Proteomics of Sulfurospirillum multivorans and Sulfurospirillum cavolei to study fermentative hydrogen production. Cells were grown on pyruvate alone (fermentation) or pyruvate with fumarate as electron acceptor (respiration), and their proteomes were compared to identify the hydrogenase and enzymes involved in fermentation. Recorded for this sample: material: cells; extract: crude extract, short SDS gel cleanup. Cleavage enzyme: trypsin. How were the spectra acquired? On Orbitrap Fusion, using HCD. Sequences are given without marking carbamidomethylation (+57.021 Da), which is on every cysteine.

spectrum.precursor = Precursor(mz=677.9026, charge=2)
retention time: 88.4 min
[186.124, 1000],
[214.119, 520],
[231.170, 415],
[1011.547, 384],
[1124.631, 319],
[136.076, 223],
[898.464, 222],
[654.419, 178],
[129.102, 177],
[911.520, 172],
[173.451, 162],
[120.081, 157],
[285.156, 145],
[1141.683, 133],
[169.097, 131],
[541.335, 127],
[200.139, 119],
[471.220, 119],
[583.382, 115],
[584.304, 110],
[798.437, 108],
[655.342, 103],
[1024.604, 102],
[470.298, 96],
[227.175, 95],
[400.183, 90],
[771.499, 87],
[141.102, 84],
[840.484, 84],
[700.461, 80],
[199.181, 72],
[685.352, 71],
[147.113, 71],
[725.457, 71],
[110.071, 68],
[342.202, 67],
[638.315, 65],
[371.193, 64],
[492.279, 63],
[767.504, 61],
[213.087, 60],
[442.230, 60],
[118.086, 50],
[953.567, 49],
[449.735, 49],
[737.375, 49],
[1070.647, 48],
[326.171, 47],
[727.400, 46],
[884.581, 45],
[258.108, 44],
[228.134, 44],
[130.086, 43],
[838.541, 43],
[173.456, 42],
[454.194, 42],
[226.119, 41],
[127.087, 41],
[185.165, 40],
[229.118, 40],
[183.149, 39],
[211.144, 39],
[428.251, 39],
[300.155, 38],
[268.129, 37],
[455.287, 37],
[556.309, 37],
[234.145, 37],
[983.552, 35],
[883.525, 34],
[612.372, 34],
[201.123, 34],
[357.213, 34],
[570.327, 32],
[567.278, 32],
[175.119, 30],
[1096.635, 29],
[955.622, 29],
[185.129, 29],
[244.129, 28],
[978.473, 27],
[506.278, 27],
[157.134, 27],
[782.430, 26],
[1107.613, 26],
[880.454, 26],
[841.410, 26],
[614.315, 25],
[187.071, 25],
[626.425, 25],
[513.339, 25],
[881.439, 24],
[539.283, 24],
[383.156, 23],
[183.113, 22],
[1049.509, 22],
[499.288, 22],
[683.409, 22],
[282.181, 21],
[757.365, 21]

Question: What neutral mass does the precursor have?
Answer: 1353.791 Da, found by subtracting 1.00728 from the m/z and multiplying the difference by 2.

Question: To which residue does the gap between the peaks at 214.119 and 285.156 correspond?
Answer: The residue mass of alanine (A) is 71.037, which matches the gap of 71.037.

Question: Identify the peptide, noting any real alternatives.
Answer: NVADALAKDLLLV
Probability: 99%

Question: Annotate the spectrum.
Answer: 118.086 -> y1; 231.170 -> y2; 700.461 -> y6; 771.499 -> y7; 884.581 -> y8; 955.622 -> y9; 1070.647 -> y10; 1141.683 -> y11; 214.119 -> b2; 285.156 -> b3; 400.183 -> b4; 471.220 -> b5; 584.304 -> b6; 655.342 -> b7; 898.464 -> b9; 449.735 -> b9^2+; 1011.547 -> b10; 506.278 -> b10^2+; 1124.631 -> b11; 612.372 -> y12-NH3^2+; 268.129 -> b3-NH3; 383.156 -> b4-NH3; 454.194 -> b5-NH3; 567.278 -> b6-NH3; 638.315 -> b7-NH3; 880.454 -> b9-H2O; 881.439 -> b9-NH3; 1107.613 -> b11-NH3; 186.124 -> a2; 556.309 -> a6; 983.552 -> a10; 1096.635 -> a11; 157.134 -> internal-AL-CO; 185.129 -> internal-AL; 187.071 -> internal-AD; 199.181 -> internal-LL-CO; 200.139 -> internal-AK; 201.123 -> internal-DL-CO; 227.175 -> internal-LL; 229.118 -> internal-DL; 244.129 -> internal-KD; 258.108 -> internal-ADA; 300.155 -> internal-DAL; 342.202 -> internal-DLL; 357.213 -> internal-KDL; 371.193 -> internal-ADAL; 428.251 -> internal-LAKD; 455.287 -> internal-DLLL; 470.298 -> internal-KDLL

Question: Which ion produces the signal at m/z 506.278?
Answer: That's b10^2+ at m/z 506.278, in other words the first 10 residues (NVADALAKDL), charge 2+.

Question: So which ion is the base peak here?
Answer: The signal at m/z 186.124 corresponds to a2, namely the first 2 residues (NV), charge 1+, minus CO.

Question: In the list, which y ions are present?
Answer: y1, y2, y6, y7, y8, y9, y10 and y11.